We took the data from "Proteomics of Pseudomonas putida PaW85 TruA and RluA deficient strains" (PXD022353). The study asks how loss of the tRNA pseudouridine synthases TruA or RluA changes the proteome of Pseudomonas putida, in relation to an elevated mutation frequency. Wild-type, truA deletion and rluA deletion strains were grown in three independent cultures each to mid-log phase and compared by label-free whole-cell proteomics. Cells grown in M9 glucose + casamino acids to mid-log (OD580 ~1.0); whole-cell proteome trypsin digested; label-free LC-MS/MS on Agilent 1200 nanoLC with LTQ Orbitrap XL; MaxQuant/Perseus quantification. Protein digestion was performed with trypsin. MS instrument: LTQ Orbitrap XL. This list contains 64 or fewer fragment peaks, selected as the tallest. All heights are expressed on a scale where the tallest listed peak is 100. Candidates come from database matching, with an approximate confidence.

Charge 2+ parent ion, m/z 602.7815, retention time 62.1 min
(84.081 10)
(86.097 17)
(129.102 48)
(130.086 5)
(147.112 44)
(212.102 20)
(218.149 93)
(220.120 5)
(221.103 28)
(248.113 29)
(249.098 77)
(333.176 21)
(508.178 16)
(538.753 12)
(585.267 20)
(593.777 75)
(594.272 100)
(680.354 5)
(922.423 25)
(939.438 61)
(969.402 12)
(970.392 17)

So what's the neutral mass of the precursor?
Mass (neutral) 1203.548 Da, computed as (m/z − 1.00728) × 2.

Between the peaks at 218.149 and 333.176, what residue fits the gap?
Gap of 115.027 observed, consistent with residue mass 115.027 for aspartate (D).

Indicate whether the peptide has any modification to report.
No modifications to list.

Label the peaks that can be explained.
| m/z | ion |
|---|---|
| 594.272 | precursor-NH3++ |
| 218.149 | y2 |
| 249.098 | b2-NH3 |
| 593.777 | precursor-H2O++ |
| 939.438 | y9 |
| 129.102 | y1-H2O |
| 147.112 | y1 |
| 248.113 | b2-H2O |
| 333.176 | y3 |
| 970.392 | b9-NH3 |
| 86.097 | imm L/I |
| 508.178 | b5-NH3 |
| 969.402 | b9-H2O |
| 538.753 | y10++ |
| 84.081 | imm K-NH3 |
| 680.354 | y6 |
| 130.086 | y1-NH3 |

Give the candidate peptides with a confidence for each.
QHGSDFSIDAK
Certainty: 99%
Lower-ranked matches: none in contention

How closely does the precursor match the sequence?
-3.0 ppm, based on a calculated m/z of 602.7833.